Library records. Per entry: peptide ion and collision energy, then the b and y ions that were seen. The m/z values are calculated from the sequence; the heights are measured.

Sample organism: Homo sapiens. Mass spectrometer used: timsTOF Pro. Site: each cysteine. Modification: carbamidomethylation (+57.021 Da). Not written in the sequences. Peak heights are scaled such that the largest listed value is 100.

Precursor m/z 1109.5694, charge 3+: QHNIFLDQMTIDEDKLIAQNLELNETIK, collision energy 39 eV
mz 1127.562 abund 100 [b19^2+]
mz 793.369 abund 87 [b13^2+]
mz 266.125 abund 81 [b2]
mz 1305.647 abund 70 [b22^2+]
mz 1385.763 abund 69 [y12]
mz 868.431 abund 63 [b7]
mz 604.330 abund 59 [y5]
mz 993.523 abund 58 [y17^2+]
mz 996.490 abund 50 [b8]
mz 1201.642 abund 49 [y10]
mz 490.287 abund 46 [y4]
mz 1498.848 abund 43 [y13]
mz 493.252 abund 42 [b4]
mz 717.414 abund 36 [y6]
mz 640.320 abund 28 [b5]
mz 1417.728 abund 26 [y24^2+]

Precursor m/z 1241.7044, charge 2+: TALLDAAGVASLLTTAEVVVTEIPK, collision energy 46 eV
mz 486.292 abund 100 [y4]
mz 1196.688 abund 89 [b13]
mz 286.176 abund 88 [b3]
mz 1083.604 abund 80 [b12]
mz 656.361 abund 67 [b7]
mz 514.287 abund 63 [b5]
mz 883.488 abund 61 [b10]
mz 686.408 abund 59 [y6]
mz 1084.625 abund 49 [y10]
mz 812.451 abund 48 [b9]
mz 1286.720 abund 45 [y12]
mz 785.477 abund 44 [y7]
mz 1399.804 abund 44 [y13]
mz 587.340 abund 43 [y5]
mz 884.545 abund 35 [y8]
mz 1013.588 abund 33 [y9]
mz 399.260 abund 10 [b4]
mz 713.383 abund 9 [b8]

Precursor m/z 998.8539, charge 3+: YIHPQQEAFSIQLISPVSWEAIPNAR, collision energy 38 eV
mz 457.252 abund 100 [y4]
mz 778.399 abund 79 [b13^2+]
mz 878.457 abund 46 [b15^2+]
mz 620.328 abund 45 [y11^2+]
mz 721.857 abund 38 [b12^2+]
mz 663.844 abund 29 [y12^2+]
mz 834.941 abund 28 [b14^2+]
mz 601.285 abund 26 [b10^2+]
mz 570.336 abund 24 [y5]
mz 641.373 abund 21 [y6]
mz 1239.648 abund 20 [y11]
mz 1326.680 abund 19 [y12]
mz 484.235 abund 18 [b8^2+]
mz 976.517 abund 16 [b17^2+]
mz 770.416 abund 16 [y7]
mz 1020.033 abund 16 [b18^2+]
mz 776.928 abund 15 [y14^2+]
mz 557.769 abund 14 [b9^2+]
mz 1314.648 abund 14 [b11]
mz 1178.618 abund 14 [y21^2+]
mz 1177.594 abund 14 [b20^2+]
mz 657.828 abund 13 [b11^2+]
mz 840.957 abund 13 [y15^2+]
mz 1114.532 abund 12 [b9]
mz 1114.589 abund 12 [y20^2+]
mz 1043.527 abund 12 [y9]
mz 720.386 abund 11 [y13^2+]
mz 414.214 abund 11 [b3]
mz 896.426 abund 11 [b7]
mz 1269.655 abund 11 [b22^2+]
mz 639.325 abund 11 [b5]
mz 1201.564 abund 11 [b10]
mz 1213.113 abund 10 [b21^2+]
mz 926.983 abund 10 [b16^2+]
mz 1439.764 abund 9 [y13]
mz 1555.790 abund 9 [b13]
mz 767.383 abund 9 [b6]
mz 1668.874 abund 7 [b14]
mz 1142.595 abund 7 [y10]
mz 956.495 abund 4 [y8]
mz 897.499 abund 4 [y16^2+]
mz 1442.706 abund 3 [b12]
mz 967.463 abund 2 [b8]

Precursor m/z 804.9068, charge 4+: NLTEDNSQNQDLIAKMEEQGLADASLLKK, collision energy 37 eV
mz 423.258 abund 100 [y8^2+]
mz 845.509 abund 52 [y8]
mz 908.431 abund 50 [b16^2+]
mz 1101.096 abund 50 [y20^2+]
mz 842.910 abund 42 [b15^2+]
mz 1015.615 abund 41 [y10]
mz 866.469 abund 40 [y16^2+]
mz 1130.013 abund 40 [b20^2+]
mz 830.951 abund 39 [y15^2+]
mz 958.593 abund 39 [y9]
mz 1158.117 abund 37 [y21^2+]
mz 687.294 abund 37 [b6]
mz 774.326 abund 34 [b7]
mz 1143.673 abund 21 [y11]
mz 458.225 abund 18 [b4]
mz 1272.716 abund 10 [y12]
mz 774.472 abund 4 [y7]

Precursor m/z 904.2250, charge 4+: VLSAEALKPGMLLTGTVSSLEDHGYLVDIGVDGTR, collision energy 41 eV
mz 274.145 abund 100 [y5^2+]
mz 1016.503 abund 81 [y19^2+]
mz 879.936 abund 61 [y16^2+]
mz 1202.603 abund 59 [y23^2+]
mz 605.847 abund 58 [b12^2+]
mz 1095.537 abund 57 [y21^2+]
mz 662.389 abund 53 [b13^2+]
mz 604.320 abund 50 [y11^2+]
mz 333.188 abund 48 [y3]
mz 812.488 abund 48 [b8]
mz 604.305 abund 46 [y6]
mz 923.453 abund 45 [y17^2+]
mz 966.969 abund 45 [y18^2+]
mz 1401.703 abund 43 [y27^2+]
mz 371.229 abund 41 [b4]
mz 1146.061 abund 38 [y22^2+]
mz 966.562 abund 37 [b10]
mz 1401.712 abund 37 [y13]
mz 832.416 abund 34 [y8]
mz 684.393 abund 34 [b7]
mz 701.360 abund 33 [y13^2+]
mz 931.484 abund 33 [y9]
mz 717.389 abund 32 [y7]
mz 1097.602 abund 32 [b11]
mz 1264.653 abund 29 [y12]
mz 571.309 abund 28 [b6]
mz 500.271 abund 28 [b5]
mz 448.215 abund 26 [y4]
mz 1044.568 abund 24 [y10]
mz 1067.027 abund 23 [y20^2+]
mz 1259.145 abund 22 [y24^2+]
mz 1207.632 abund 21 [y11]
mz 1210.686 abund 21 [b12]
mz 300.192 abund 19 [b3]
mz 823.394 abund 13 [y15^2+]
mz 712.913 abund 9 [b14^2+]
mz 1323.771 abund 6 [b13]
mz 547.283 abund 5 [y5]
mz 741.423 abund 4 [b15^2+]

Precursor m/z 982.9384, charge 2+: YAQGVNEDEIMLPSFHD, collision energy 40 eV
mz 846.381 abund 100 [y7]
mz 420.188 abund 80 [b4]
mz 602.257 abund 78 [y5]
mz 1446.621 abund 73 [y12]
mz 959.466 abund 64 [y8]
mz 715.341 abund 63 [y6]
mz 505.204 abund 56 [y4]
mz 1363.620 abund 55 [b12]
mz 519.256 abund 53 [b5]
mz 1203.535 abund 53 [y10]
mz 1602.710 abund 53 [y14]
mz 1545.689 abund 48 [y13]
mz 1332.578 abund 35 [y11]
mz 633.299 abund 24 [b6]

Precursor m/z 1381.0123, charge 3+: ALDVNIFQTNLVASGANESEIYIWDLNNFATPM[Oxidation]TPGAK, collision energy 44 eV
mz 717.360 abund 100 [y7]
mz 889.445 abund 99 [y9]
mz 372.224 abund 93 [y4]
mz 1456.692 abund 93 [y27^2+]
mz 626.351 abund 91 [b6]
mz 818.408 abund 91 [y8]
mz 1328.721 abund 83 [b12]
mz 1116.568 abund 70 [b10]
mz 1036.513 abund 61 [y10]
mz 1264.599 abund 46 [y12]
mz 1002.525 abund 43 [b9]
mz 1678.789 abund 35 [y15]
mz 1229.652 abund 31 [b11]
mz 977.972 abund 11 [y17^2+]
mz 773.419 abund 10 [b7]
mz 1399.758 abund 10 [b13]
mz 1407.158 abund 10 [y26^2+]

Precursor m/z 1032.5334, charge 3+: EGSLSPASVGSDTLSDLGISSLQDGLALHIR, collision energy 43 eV
mz 1062.568 abund 100 [y20^2+]
mz 1184.129 abund 86 [y23^2+]
mz 1134.595 abund 85 [y22^2+]
mz 642.309 abund 70 [b7]
mz 828.410 abund 65 [b9]
mz 609.383 abund 57 [y5]
mz 568.333 abund 55 [y10^2+]
mz 885.431 abund 55 [b10]
mz 1022.574 abund 55 [y9]
mz 1311.690 abund 51 [y26^2+]
mz 474.219 abund 30 [b5]
mz 729.341 abund 10 [b8]